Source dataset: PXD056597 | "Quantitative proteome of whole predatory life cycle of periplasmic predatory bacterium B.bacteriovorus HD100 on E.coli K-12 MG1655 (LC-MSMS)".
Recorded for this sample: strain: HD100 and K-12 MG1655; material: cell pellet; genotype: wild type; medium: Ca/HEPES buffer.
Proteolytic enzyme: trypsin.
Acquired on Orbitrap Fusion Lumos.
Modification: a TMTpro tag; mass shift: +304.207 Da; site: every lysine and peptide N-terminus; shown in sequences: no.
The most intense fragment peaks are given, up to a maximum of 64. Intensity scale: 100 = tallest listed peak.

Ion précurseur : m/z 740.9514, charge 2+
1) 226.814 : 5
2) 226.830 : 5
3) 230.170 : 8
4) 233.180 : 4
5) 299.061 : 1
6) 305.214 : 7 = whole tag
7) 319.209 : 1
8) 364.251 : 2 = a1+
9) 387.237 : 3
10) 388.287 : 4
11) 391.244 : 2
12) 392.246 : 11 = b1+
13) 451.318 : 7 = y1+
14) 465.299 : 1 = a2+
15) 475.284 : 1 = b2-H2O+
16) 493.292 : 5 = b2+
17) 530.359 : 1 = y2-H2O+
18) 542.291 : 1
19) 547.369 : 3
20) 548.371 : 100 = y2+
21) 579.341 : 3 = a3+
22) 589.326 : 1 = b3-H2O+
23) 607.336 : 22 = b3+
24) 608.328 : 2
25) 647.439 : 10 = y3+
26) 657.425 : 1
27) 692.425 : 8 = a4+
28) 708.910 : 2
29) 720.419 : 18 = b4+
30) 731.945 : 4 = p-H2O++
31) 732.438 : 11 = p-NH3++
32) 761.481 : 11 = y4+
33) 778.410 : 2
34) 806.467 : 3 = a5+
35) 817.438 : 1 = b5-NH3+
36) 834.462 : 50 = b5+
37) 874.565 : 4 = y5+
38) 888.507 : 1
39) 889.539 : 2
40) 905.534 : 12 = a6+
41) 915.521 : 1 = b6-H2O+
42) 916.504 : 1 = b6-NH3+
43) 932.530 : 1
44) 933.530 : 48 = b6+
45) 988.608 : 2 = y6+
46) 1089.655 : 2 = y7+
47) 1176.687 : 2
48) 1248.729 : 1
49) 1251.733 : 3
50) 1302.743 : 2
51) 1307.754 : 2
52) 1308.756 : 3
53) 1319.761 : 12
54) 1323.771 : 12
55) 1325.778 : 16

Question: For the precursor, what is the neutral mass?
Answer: The value is 1479.888 Da, the product of (m/z − 1.00728) and 2.

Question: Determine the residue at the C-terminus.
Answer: K, that is, lysine.

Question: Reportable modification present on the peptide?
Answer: No, there is none to report.

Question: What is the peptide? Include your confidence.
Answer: STNINVPK (0.99)

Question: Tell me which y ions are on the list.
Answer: y1, y2, y3, y4, y5, y6 and y7.

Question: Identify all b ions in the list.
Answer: b1, b2, b3, b4, b5 and b6.

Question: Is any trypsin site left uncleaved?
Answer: No missed cleavages.